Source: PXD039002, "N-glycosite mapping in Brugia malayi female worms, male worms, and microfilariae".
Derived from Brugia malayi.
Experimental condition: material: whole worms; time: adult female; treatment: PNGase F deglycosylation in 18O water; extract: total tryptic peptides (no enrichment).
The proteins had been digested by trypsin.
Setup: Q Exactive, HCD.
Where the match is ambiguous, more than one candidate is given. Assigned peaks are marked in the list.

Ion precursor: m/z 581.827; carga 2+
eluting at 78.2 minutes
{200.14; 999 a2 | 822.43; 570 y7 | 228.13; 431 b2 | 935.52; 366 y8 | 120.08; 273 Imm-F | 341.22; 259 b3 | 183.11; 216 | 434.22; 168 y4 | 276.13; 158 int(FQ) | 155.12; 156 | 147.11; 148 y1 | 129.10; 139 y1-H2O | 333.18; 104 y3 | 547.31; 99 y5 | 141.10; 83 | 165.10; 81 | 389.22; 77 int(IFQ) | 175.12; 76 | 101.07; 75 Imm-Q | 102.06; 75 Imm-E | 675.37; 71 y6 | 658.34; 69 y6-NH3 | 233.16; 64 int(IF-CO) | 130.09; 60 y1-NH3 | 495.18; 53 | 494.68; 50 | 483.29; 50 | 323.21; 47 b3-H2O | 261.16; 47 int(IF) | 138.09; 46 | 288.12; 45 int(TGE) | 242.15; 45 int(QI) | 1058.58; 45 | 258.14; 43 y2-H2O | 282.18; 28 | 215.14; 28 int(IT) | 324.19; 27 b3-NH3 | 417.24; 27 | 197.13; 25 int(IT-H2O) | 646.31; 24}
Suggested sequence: NLIFQITGEK
ID confidence: 99%
Not ruled out: n/a
Modifications: none
Chemical formula: C53H87N13O16
Calculated mass: 1161.6394 Da
Explained intensity: 83%
Residues the ladder does not order: N1-L2, G8-E9